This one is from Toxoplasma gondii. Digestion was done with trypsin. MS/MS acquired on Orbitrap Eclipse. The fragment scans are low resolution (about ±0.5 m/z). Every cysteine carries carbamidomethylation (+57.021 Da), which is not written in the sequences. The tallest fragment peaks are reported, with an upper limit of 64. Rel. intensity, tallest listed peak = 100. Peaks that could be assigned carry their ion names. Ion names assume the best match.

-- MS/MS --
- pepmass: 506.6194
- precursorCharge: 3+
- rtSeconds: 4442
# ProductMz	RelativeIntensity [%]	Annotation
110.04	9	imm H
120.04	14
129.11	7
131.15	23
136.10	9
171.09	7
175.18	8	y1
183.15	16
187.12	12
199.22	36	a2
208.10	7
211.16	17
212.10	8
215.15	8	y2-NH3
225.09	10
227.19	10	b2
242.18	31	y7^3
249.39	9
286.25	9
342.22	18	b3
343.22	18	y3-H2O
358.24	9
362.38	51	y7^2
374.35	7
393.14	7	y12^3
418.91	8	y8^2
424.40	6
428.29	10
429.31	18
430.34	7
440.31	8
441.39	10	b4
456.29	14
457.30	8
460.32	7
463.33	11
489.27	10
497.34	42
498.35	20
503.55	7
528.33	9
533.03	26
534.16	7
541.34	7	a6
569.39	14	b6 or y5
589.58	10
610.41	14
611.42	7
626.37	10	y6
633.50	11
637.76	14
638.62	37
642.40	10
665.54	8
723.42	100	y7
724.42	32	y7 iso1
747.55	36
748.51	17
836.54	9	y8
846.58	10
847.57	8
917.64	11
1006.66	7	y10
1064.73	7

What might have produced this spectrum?
LLDVAGLIPGAHEGR, firm

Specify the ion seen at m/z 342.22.
mz=342.22; ion=b3; description=the first 3 residues (LLD), charge 1+

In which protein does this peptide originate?
GTP binding protein (TGME49_224600, A0A125YQW7), residues 82 to 96.

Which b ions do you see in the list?
b2, b3 and b4.

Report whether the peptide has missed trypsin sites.
No.